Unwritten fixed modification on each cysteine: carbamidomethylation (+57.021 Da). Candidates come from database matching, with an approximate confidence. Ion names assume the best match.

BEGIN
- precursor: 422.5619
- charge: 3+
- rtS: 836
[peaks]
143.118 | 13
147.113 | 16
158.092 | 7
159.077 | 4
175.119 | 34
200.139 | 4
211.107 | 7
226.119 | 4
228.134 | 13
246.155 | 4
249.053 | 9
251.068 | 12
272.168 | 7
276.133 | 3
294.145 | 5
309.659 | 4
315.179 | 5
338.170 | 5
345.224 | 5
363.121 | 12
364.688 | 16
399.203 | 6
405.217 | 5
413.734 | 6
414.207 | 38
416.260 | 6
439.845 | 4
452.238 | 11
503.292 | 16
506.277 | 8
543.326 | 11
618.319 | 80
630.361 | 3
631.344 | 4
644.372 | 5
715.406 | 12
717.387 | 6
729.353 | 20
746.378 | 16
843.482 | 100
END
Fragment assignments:
y1 +R	175.12
y5	543.33
y5++	272.17
y6 +S	630.36
y7 +S	717.39
b2 +SA	159.08
b3 +R	315.18
b3++	158.09
b4 +H	452.24
b6-H2O	618.32
b6-H2O++	309.66
Suggested sequence: SARHPSSPSALR
Assignment confidence: very high
Close rivals: none
PTMs: none | Formula: C52H88N20O17 | Calculated mass: 1264.6636 Da | Intensity explained: 32% | Cleavages seen: 7 of 11 | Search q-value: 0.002 | Protein: Vinexin (SORBS3, O60504) | Location: 539-550 | Organism: Homo sapiens | Precursor neutral mass: 1264.664 Da | Stretches of unproven order: S1-A2, P8-L11
Looks chimeric with: VQDSAVAR, charge 2, m/z 423.23; its peaks: b2 228.13, y2 246.16, y3 345.22, y4 416.26, y5 503.29, y7 746.38

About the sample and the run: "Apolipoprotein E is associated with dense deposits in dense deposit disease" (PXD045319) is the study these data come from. Biological source: Homo sapiens. Sample details: material: laser-microdissected glomeruli (FFPE kidney biopsy); clinical group: C3 glomerulonephritis. Enzyme: trypsin.